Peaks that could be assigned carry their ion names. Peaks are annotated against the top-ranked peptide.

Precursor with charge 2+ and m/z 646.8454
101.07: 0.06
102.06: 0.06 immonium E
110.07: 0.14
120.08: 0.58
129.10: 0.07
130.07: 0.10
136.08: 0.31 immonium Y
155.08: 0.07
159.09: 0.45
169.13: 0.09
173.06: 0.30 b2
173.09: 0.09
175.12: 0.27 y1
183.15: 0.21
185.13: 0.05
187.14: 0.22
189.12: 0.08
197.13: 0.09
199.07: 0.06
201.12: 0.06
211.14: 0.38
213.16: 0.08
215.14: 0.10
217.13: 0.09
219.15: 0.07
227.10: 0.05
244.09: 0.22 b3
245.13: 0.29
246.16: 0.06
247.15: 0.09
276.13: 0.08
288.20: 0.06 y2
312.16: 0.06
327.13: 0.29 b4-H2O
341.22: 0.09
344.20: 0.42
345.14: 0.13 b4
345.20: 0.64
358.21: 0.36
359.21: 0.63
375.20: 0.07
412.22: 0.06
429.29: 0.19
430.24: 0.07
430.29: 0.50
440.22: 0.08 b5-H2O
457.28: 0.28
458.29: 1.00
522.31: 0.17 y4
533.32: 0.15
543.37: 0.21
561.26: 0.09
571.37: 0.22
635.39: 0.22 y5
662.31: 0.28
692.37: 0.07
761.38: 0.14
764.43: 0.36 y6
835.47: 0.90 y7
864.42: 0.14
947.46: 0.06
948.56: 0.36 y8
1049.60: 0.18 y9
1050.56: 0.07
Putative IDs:
  DGATLAELYALR [99%]
Modified residues: none
Monoisotopic mass: 1291.6772 Da
Share of listed intensity explained: 29%
Bond coverage: 9 of 11
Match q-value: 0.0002
Protein match: ATPase family associated with various cellular activities (AAA) (SRIMR7_32705, A0ABY3ZAL5)
Position in protein: 338-349
Species: Streptomyces rimosus
Measured neutral mass: 1291.676 Da
Residues whose order the peaks leave open: D1-G2, Y9-A10

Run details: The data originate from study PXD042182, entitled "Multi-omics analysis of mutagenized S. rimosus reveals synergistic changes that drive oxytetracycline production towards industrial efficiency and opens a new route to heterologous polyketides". The specimen is from Streptomyces rimosus subsp. rimosus. The sample: material: cells. Digestion enzyme: trypsin. MS/MS acquired on Q Exactive HF. Fragments with a clear isotope pattern were recalculated as singly charged ions.